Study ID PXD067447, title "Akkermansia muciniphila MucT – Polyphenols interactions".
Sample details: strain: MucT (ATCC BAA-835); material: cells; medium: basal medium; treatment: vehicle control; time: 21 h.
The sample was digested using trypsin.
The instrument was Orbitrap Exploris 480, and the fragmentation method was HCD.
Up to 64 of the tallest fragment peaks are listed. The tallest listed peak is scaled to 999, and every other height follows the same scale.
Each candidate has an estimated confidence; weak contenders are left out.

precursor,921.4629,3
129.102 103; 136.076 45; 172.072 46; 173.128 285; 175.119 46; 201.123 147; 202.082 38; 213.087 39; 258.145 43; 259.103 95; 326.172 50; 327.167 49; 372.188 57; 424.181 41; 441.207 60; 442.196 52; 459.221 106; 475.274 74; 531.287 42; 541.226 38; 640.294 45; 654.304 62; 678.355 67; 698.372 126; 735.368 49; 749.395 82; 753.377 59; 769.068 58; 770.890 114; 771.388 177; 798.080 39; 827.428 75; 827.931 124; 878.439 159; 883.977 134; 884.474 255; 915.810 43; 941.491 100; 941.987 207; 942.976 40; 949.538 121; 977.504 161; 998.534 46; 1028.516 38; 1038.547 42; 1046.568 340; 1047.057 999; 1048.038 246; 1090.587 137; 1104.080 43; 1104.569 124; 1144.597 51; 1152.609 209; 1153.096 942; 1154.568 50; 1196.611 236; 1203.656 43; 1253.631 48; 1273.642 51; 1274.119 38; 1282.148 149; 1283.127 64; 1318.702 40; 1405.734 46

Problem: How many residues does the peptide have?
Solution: It has 26 residues.

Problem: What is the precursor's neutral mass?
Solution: Neutral mass = 3 × (m/z − 1.00728) = 2761.367 Da.

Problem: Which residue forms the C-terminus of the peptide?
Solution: Arginine (R)

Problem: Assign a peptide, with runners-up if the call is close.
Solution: {"SLGNSPDPLDLIANYGADGLRFGLMR": "90%"}

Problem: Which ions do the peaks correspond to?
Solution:
mz,ion
1046.57,y19++
173.13,a2+
884.47,y16++ 13C
1152.61,y21++
941.99,y17++ 13C
771.39,y14++ 13C
201.12,b2+
883.98,y16++
827.93,y15++ 13C
949.54,y8+
770.89,y14++
459.22,b5+
941.49,y17++
259.10,int GNS
827.43,y15++
475.27,y8++
678.36,y12++
441.21,b5-H2O+
372.19,b4+
442.20,b5-NH3+
326.17,int DPL
735.37,y13++
175.12,y1+
136.08,immonium Y
258.15,b3+
1104.08,y20++
915.81,parent-NH3+++